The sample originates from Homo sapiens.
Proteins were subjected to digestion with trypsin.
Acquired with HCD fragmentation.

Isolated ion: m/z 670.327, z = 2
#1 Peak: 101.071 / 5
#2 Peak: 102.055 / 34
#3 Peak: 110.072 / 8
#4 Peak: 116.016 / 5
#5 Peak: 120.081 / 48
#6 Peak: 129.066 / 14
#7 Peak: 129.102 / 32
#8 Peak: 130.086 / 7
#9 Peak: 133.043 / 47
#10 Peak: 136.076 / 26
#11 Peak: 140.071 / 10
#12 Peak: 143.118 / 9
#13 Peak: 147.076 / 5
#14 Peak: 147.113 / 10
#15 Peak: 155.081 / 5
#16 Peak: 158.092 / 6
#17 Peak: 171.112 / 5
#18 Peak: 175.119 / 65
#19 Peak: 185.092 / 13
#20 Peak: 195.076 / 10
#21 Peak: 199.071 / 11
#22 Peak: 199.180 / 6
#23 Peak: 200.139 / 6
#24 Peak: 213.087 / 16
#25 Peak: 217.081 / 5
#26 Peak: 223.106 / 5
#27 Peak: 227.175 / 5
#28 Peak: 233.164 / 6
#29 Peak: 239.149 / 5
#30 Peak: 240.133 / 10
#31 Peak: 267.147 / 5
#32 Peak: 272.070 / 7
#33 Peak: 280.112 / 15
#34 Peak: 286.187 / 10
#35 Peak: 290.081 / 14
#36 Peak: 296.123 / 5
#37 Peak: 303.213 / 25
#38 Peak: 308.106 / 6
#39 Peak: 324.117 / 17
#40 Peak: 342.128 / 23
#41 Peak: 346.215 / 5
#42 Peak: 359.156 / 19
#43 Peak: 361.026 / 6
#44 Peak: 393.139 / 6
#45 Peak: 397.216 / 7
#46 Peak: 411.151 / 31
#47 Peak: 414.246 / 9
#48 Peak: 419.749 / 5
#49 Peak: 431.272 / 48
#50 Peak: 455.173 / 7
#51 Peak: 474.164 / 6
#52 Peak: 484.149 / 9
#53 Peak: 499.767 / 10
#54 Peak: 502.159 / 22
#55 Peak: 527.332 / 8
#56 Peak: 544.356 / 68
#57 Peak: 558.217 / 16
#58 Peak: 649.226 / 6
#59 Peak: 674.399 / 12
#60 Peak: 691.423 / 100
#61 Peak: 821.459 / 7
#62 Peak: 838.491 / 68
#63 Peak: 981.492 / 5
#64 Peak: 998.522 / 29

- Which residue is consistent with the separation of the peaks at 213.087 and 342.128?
  For a gap of 129.041, the match is glutamate (E), with residue mass 129.043.

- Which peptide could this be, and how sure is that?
  [Gln->pyro-Glu]-QTEC[Carbamidomethyl]FFLQKR
Confidence: very high
Next best: -

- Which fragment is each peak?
  imm Q 101.071; imm E 102.055; imm F 120.081; imm C(cam) 133.043; y1-NH3 158.092; y1 175.119; a2 185.092; b2-H2O 195.076; b2 213.087; int EC[Carbamidomethyl]-H2O 272.070; int C[Carbamidomethyl]F-CO 280.112; y2-NH3 286.187; int EC[Carbamidomethyl] 290.081; y2 303.213; int C[Carbamidomethyl]F 308.106; b3-H2O 324.117; b3 342.128; y5^2+ 346.215; y3-NH3 414.246; y6^2+ 419.749; y3 431.272; int C[Carbamidomethyl]FF 455.173; a4 474.164; b4-H2O 484.149; y7^2+ 499.767; b4 502.159; y4-NH3 527.332; y4 544.356; b5 649.226; y5-NH3 674.399; y5 691.423; y6-NH3 821.459; y6 838.491; y7-NH3 981.492; y7 998.522

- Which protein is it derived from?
  Mediator of RNA polymerase II transcription subunit 28 (MED28, Q9H204), residues 90 to 99.

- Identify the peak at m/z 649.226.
  m/z 649.226 is assigned as b5, that is, the first 5 residues (QTECF), charge 1+.